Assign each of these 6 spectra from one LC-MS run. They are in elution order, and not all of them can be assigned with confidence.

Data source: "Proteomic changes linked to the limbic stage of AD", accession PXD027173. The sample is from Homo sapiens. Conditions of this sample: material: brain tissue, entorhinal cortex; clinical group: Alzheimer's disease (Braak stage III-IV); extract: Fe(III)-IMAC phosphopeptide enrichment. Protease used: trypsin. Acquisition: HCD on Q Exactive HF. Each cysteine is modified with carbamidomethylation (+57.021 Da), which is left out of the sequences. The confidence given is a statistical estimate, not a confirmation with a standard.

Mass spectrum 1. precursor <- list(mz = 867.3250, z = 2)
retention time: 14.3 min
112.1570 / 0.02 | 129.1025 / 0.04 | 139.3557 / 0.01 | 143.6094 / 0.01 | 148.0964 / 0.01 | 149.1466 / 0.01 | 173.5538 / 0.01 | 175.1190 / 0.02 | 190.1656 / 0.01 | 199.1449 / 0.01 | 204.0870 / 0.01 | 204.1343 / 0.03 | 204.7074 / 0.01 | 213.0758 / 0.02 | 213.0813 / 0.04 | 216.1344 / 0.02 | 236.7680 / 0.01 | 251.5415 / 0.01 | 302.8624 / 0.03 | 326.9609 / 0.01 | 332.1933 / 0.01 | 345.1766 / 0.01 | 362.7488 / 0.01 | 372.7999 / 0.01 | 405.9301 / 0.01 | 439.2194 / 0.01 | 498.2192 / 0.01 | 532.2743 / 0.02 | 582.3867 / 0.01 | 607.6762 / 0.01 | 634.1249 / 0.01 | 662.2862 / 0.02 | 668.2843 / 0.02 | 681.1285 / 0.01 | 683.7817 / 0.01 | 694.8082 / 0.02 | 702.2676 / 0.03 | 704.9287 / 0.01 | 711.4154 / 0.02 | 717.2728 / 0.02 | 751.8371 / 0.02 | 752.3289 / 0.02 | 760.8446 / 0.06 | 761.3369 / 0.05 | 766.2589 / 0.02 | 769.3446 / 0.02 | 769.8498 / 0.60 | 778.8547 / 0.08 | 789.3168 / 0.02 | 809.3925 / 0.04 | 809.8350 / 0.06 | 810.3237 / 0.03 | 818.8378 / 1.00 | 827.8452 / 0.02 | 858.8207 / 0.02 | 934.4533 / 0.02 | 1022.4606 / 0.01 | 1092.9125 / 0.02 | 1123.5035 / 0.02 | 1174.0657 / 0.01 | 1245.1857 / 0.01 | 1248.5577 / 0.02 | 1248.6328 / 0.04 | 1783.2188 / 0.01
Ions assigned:
| m/z | ion |
|---|---|
| 204.1343 | y2 |
| 332.1933 | y3 |
| 532.2743 | y5 |
| 216.1344 | b2 |
| 345.1766 | b3 |
| 129.1025 | y1-H2O |
First choice: SKEES[+79.9663]HEQS[+79.9663]AEQGK
Confidence: probable
PTMs: phosphorylation on S5 and phosphorylation on S9; Elemental formula: C62H102N20O34P2; Calculated monoisotopic mass: 1732.6343 Da; Protein match: SPARC-like protein 1 (SPARCL1, Q14515); Stretches of unproven order: S1-K2, E4-S9, A10-E11, G13-K14

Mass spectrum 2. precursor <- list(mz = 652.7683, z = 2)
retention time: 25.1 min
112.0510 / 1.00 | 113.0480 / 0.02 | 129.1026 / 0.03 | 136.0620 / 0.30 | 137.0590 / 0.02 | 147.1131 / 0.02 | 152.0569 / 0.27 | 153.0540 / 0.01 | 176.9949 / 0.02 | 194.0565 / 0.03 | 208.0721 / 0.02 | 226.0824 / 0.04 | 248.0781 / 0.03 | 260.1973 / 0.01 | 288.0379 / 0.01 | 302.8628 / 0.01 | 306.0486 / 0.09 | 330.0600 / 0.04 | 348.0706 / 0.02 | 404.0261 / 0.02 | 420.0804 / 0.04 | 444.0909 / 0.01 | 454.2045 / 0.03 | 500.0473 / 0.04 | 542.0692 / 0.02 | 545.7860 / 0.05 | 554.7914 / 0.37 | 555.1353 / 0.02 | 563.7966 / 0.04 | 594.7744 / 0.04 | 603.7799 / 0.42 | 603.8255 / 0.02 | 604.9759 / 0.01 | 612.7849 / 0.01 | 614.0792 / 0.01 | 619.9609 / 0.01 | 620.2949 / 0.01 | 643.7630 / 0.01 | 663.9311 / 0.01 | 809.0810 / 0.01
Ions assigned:
| m/z | ion |
|---|---|
| 147.1131 | y1 |
| 260.1973 | y2 |
| 454.2045 | b4 |
| 129.1026 | y1-H2O |
| 603.7799 | prec-H3PO4^2 |
| 643.7630 | prec-H2O^2 |
First choice: [-17.0265]-QRADS[+79.9663]KES[+79.9663]LK
Confidence: probable
PTMs: cyclisation to pyroglutamate on the N-terminus, phosphorylation on S5 and phosphorylation on S8; Elemental formula: C47H83N15O24P2; Calculated monoisotopic mass: 1303.5211 Da; Protein match: Microtubule-associated protein 1A (MAP1A, P78559); Stretches of unproven order: Q1-D4, S5-S8

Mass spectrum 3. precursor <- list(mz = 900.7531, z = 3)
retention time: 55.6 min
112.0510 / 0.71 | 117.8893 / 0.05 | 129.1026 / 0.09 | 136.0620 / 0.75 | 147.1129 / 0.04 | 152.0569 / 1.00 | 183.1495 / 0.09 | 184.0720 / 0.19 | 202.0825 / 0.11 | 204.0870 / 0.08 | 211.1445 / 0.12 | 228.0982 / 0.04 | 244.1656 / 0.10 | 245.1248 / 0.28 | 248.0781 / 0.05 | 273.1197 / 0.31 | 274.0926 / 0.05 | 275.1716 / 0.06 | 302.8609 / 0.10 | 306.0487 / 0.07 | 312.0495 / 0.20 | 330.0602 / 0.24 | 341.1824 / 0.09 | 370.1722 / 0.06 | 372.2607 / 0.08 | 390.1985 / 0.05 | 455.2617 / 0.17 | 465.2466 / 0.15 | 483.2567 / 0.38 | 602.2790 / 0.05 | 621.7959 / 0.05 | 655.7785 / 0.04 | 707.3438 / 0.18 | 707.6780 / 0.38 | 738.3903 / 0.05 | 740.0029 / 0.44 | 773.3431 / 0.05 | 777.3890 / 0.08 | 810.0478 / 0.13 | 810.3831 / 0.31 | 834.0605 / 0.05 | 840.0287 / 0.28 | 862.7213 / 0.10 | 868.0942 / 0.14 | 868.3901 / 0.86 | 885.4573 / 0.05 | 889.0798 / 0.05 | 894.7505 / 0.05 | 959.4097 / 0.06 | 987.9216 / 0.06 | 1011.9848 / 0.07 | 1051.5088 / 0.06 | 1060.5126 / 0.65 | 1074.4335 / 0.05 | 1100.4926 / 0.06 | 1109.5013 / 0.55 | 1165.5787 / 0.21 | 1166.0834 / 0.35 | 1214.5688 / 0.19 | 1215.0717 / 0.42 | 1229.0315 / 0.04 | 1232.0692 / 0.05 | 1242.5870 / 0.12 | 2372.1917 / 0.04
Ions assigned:
| m/z | ion |
|---|---|
| 147.1129 | y1 |
| 244.1656 | y2 |
| 372.2607 | y3 |
| 738.3903 | y7 |
| 885.4573 | y8 |
| 1242.5870 | y13 |
| 621.7959 | y13^2 |
| 1109.5013 | y22^2 |
| 1214.5688 | y24^2 |
| 202.0825 | b3 |
| 273.1197 | b4 |
| 370.1722 | b5 |
| 483.2567 | b6 |
| 129.1026 | y1-H2O |
| 1011.9848 | y21-H3PO4^2 |
| 1060.5126 | y22-H3PO4^2 |
| 1100.4926 | y22-H2O^2 |
| 1165.5787 | y24-H3PO4^2 |
| 184.0720 | b3-H2O |
| 465.2466 | b6-H2O |
| 245.1248 | a4 |
| 455.2617 | a6 |
| 868.0942 | prec-H3PO4^3 |
| 894.7505 | prec-H2O^3 |
| 341.1824 | internal DKP |
| 1166.0834 | y24-H3PO4^2+i |
| 1215.0717 | y24^2+i |
First choice: GSGAPLPPS[+79.9663]GSKDQVGGGGEFGGHDKPK
Confidence: uncertain
Other candidates: GSGAPLPPSGS[+79.9663]KDQVGGGGEFGGHDKPK [uncertain]
The site of the modification is ambiguous.
Protein match: Vesicular inhibitory amino acid transporter (SLC32A1, Q9H598)

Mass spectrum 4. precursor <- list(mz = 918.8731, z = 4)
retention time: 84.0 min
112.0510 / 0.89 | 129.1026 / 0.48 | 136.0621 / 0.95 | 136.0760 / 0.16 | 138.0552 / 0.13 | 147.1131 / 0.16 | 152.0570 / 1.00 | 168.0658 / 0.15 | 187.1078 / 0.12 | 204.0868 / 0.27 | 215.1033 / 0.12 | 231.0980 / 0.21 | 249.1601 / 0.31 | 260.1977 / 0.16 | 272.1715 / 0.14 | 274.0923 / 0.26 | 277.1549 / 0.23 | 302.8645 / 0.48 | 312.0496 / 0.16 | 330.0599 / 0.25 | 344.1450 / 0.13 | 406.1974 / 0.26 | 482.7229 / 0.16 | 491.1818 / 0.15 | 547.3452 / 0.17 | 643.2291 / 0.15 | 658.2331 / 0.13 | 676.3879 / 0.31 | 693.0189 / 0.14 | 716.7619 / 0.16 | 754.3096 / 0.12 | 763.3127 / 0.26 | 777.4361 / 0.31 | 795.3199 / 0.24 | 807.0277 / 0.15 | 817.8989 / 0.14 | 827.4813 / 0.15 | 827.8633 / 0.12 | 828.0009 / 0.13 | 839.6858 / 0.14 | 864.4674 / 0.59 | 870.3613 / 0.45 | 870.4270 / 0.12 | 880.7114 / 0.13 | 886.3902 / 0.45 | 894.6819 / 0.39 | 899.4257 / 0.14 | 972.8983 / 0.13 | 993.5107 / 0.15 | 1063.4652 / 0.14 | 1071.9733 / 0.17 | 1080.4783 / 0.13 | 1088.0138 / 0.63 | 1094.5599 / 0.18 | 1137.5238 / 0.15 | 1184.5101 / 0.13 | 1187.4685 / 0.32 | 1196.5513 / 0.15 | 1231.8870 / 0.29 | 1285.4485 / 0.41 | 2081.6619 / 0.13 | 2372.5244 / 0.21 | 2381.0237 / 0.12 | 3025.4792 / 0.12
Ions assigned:
| m/z | ion |
|---|---|
| 147.1131 | y1 |
| 260.1977 | y2 |
| 547.3452 | y5 |
| 676.3879 | y6 |
| 777.4361 | y7 |
| 864.4674 | y8 |
| 993.5107 | y9 |
| 1094.5599 | y10 |
| 1080.4783 | y19^2 |
| 129.1026 | y1-H2O |
| 1071.9733 | y19-NH3^2 |
| 658.2331 | b6-H3PO4 |
First choice: ESES[+79.9663]DQEQEEEIDM[+15.9949]TSEKNDETESTETSVLK
Confidence: uncertain
Other candidates: ES[+79.9663]ESDQEQEEEIDM[+15.9949]TSEKNDETESTETSVLK [outside chance]
The site of the modification is ambiguous.
Protein match: Ankyrin-2 (ANK2, Q01484)

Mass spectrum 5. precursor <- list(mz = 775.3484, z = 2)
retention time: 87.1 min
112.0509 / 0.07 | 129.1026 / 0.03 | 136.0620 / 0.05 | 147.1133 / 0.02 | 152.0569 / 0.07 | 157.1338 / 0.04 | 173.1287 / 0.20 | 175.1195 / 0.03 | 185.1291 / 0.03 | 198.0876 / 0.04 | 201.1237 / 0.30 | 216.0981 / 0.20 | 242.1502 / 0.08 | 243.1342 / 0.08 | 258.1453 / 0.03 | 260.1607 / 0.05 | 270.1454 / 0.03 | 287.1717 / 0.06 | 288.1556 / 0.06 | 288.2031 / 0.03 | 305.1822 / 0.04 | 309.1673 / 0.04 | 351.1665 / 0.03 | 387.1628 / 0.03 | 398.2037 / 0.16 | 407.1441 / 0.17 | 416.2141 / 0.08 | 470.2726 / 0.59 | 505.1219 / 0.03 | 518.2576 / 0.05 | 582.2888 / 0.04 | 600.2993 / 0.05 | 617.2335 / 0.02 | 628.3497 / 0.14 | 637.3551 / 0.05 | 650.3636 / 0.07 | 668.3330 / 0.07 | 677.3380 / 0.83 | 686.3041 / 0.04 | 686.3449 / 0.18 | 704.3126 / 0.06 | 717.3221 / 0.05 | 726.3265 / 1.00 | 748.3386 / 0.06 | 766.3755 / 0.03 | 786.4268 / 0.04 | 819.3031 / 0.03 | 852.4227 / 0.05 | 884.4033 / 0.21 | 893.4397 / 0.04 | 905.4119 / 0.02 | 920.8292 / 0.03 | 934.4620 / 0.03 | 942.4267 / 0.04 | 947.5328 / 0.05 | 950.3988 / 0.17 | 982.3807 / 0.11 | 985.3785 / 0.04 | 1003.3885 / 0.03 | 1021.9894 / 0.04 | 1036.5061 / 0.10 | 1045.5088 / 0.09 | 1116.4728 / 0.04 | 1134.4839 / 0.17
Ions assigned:
| m/z | ion |
|---|---|
| 260.1607 | y2 |
| 518.2576 | y6 |
| 686.3449 | y8 |
| 950.3988 | y10 |
| 1134.4839 | y12 |
| 201.1237 | b2 |
| 288.1556 | b3 |
| 416.2141 | b4 |
| 600.2993 | b6 |
| 242.1502 | y2-H2O |
| 243.1342 | y2-NH3 |
| 668.3330 | y8-H2O |
| 852.4227 | y10-H3PO4 |
| 1036.5061 | y12-H3PO4 |
| 1116.4728 | y12-H2O |
| 270.1454 | b3-H2O |
| 398.2037 | b4-H2O |
| 582.2888 | b6-H2O |
| 766.3755 | b8-H3PO4 |
| 934.4620 | b10-H3PO4 |
| 173.1287 | a2 |
| 617.2335 | internal PSPS[+79.9663]PA |
First choice: SLSQPSPS[+79.9663]PAGGGSQL
Confidence: probable
PTMs: phosphorylation on S8; Elemental formula: C61H101N18O27P; Calculated monoisotopic mass: 1548.6821 Da; Protein match: Syntaphilin (SNPH, O15079); Stretches of unproven order: S1-L2, P5-S6, P7-S8, P9-A10, G11-S14, Q15-L16

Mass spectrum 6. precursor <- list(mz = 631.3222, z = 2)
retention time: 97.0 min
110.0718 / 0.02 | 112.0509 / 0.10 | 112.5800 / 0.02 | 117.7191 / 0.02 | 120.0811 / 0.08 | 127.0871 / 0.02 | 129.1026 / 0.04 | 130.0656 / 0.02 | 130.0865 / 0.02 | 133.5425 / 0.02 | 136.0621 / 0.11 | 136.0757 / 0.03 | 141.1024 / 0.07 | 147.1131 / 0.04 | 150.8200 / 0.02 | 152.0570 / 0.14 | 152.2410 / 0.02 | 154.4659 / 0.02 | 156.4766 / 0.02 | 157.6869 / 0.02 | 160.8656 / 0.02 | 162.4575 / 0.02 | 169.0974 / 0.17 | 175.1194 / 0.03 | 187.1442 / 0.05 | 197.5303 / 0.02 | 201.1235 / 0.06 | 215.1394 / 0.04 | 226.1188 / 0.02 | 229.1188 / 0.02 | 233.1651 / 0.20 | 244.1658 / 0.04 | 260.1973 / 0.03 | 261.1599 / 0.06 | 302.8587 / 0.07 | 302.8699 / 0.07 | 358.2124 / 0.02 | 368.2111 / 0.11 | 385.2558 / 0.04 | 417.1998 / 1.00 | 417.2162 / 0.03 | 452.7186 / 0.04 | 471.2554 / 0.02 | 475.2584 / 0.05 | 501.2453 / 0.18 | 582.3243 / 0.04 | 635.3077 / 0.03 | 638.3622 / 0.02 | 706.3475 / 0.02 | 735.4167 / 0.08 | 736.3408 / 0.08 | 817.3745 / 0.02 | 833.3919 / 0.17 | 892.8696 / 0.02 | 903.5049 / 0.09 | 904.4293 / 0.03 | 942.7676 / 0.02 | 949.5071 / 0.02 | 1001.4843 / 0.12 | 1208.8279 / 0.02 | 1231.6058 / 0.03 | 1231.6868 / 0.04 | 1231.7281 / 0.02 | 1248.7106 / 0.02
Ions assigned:
| m/z | ion |
|---|---|
| 175.1194 | y1 |
| 385.2558 | y3 |
| 736.3408 | y6 |
| 833.3919 | y7 |
| 417.1998 | y7^2 |
| 904.4293 | y8 |
| 452.7186 | y8^2 |
| 1001.4843 | y9 |
| 501.2453 | y9^2 |
| 261.1599 | b2 |
| 358.2124 | b3 |
| 638.3622 | y6-H3PO4 |
| 735.4167 | y7-H3PO4 |
| 368.2111 | y7-H3PO4^2 |
| 903.5049 | y9-H3PO4 |
| 233.1651 | a2 |
| 141.1024 | internal PA-CO |
| 169.0974 | internal PA |
| 120.0811 | Imm-F |
First choice: FIPAPPSS[+79.9663]PLR
Confidence: favoured
Other candidates: FIPAPPS[+79.9663]SPLR [outside chance]
The site of the modification is ambiguous.
Protein match: CCR4-NOT transcription complex subunit 10 (CNOT10, Q9H9A5)